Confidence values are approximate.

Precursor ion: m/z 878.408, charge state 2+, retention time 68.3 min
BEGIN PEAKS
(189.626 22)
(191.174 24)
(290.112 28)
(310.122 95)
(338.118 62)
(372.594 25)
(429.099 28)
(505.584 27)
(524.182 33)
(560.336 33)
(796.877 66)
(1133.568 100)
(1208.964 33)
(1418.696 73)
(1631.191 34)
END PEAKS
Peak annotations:
560.34	y5
1133.57	y10
1418.70	y13
796.88	y14(2+)
338.12	b2
524.18	b4
310.12	a2
Proposed sequence: YC[Propionamide]GEVSEEDIGKEVK
Assignment confidence: uncertain
Competing matches: none close
Neutral mass: 1754.801 Da

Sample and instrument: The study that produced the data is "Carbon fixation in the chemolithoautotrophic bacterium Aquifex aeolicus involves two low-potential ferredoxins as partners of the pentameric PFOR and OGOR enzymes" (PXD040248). The sample was sourced from Aquifex aeolicus. Sample conditions: strain: VF5; material: cells; medium: SME mineral medium with H2/CO2 and thiosulfate; time: late exponential phase; extract: soluble fraction. The protease here was trypsin. The spectra come from Q Exactive, and fragmentation was by HCD.